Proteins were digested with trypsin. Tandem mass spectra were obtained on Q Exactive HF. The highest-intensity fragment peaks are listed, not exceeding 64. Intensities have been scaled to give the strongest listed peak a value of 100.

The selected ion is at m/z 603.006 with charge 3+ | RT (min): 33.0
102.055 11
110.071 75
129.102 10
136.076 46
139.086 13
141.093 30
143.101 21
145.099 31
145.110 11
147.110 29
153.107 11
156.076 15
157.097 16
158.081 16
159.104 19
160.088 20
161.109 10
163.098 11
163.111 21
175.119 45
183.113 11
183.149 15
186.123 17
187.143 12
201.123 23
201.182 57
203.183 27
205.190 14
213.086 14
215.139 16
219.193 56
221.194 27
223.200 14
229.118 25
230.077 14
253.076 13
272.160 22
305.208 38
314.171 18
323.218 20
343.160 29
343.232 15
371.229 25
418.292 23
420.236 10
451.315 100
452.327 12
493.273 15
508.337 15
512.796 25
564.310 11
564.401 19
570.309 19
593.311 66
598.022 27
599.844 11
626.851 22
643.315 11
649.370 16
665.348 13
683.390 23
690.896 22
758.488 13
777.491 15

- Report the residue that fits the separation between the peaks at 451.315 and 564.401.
  The gap is 113.086, which matches leucine or isoleucine (L/I), residue mass 113.084.

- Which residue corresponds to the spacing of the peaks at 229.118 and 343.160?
  gap=114.042; residue=asparagine (N); residue mass=114.043

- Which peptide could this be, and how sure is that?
  LDNVLLDHEGHIK[iTRAQ8plex]
Assignment confidence: 99%

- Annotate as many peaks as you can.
  451.315 y_1, 564.401 y_2, 758.488 y_4, 512.796 y_6^2+, 570.309 y_7^2+, 626.851 y_8^2+, 683.390 y_9^2+, 229.118 b_2, 343.160 b_3, 371.229 y_4-NH3^2+, 201.123 a_2, 102.055 imm E, 110.071 imm H

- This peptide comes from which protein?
  protein kinase C (C7M84_023227, A0A423U4F7), residues 824 to 836.

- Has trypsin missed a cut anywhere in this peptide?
  No.

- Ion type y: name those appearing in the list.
  y1, y2, y4, y6, y7, y8 and y9.

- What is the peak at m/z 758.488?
  The peak at m/z 758.488 is the ion y_4, which here means the last 4 residues (GHIK), charge 1+.